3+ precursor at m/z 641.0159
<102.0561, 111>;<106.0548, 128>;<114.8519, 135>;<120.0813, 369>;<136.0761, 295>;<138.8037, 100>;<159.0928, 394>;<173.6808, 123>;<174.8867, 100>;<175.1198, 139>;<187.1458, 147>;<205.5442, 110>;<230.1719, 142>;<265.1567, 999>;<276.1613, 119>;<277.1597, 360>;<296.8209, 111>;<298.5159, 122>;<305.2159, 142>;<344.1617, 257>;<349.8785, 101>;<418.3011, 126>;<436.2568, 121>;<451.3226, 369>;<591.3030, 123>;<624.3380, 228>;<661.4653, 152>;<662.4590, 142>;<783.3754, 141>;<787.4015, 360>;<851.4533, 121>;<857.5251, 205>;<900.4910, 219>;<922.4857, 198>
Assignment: [TMTpro]-MSTYLVAFIVGEMR - confident, 99%
Elemental formula: C81[13C]7H142N18[15N]2O23S2
Monoisotopic mass: 1920.0174 Da
Precursor mass error: +4.4 ppm
Share of listed intensity explained: 33%
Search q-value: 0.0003
Organism: Mus musculus
Peak annotations: 120.0813 (imm. F), 787.4015 (b4), 136.0761 (imm. Y), 624.3380 (b3), 900.4910 (b5), 922.4857 (y8), 305.2159 (intact tag), 175.1198 (y1), 851.4533 (y7), 436.2568 (b1), 102.0561 (imm. E)

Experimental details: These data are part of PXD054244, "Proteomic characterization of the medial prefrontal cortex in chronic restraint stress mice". The sample was taken from Mus musculus. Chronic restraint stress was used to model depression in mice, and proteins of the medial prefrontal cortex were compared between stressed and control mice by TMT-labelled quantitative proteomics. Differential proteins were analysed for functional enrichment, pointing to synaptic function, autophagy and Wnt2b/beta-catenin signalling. Experimental condition: material: medial prefrontal cortex. Protein digestion was performed with trypsin. Run on Orbitrap Fusion Lumos.